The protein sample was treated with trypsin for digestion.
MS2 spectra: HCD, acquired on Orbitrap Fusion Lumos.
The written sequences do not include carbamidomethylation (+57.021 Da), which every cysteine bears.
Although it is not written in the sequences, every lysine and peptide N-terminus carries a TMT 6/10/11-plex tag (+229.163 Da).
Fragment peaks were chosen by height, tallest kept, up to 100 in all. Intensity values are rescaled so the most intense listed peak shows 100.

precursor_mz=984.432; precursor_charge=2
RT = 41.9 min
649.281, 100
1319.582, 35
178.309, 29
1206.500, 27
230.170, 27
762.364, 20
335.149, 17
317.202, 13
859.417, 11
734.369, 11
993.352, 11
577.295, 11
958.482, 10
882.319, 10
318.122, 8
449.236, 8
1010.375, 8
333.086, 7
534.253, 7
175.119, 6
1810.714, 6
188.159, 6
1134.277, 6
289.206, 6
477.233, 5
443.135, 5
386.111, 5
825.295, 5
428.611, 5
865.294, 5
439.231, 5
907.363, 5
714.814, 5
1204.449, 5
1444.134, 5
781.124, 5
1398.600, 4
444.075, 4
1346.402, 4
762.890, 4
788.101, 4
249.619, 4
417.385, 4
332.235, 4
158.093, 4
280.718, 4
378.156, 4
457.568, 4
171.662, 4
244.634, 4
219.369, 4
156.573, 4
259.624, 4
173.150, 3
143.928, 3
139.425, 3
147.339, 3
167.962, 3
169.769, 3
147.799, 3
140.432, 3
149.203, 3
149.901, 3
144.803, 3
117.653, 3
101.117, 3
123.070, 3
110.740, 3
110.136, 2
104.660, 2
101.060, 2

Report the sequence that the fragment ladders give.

Converting the precursor at m/z 984.432 (2+) to neutral mass gives 1966.849 Da.

y ladder as read from the C-terminus, with water plus a proton (19.018) as the base:
y1 175.119: +156.101 = R
y2 335.149: +160.030 = C(+57.02)
y? 825.295: +490.146 = a gap, not read here
y? 882.319: +57.024 = G
y? 1010.375: +128.056 = Q
y? 1206.500: +196.125 = maybe P + V; order not shown
y? 1319.582: +113.082 = L/I
Mass difference, last y ion to MH+: 648.27 = a gap, not read here

Series: b; read from: N-terminus; start: a proton (1.007):
b1 317.202: +316.195 = S with the terminal +229.16
b2 477.233: +160.031 = C(+57.02)
b3 534.253: +57.020 = G
b4 649.281: +115.028 = D
b5 762.364: +113.083 = L/I
b6 859.417: +97.053 = P
b7 958.482: +99.065 = V

Sequence with mass gaps: SCGDLPVQG{490.146}CR. L stands for leucine or isoleucine, which have the same mass.

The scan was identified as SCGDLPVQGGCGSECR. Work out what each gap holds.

490.146 = GC(+57.02)GSE (calculated 490.148)
The whole peptide comes to 1966.850 Da, against 1966.849 measured.

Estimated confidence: 99%
Labelled peaks: 175.119 y1, 335.149 y2, 825.295 y7, 882.319 y8, 1010.375 y9, 1206.500 y11, 1319.582 y12, 317.202 b1, 477.233 b2, 534.253 b3, 649.281 b4, 762.364 b5, 859.417 b6, 958.482 b7, 158.093 y1-NH3, 318.122 y2-NH3, 865.294 y8-NH3, 993.352 y9-NH3, 289.206 a1, 449.236 a2, 734.369 a5, 333.086 internal CGD, 439.231 internal PVQGG, 230.170 intact tag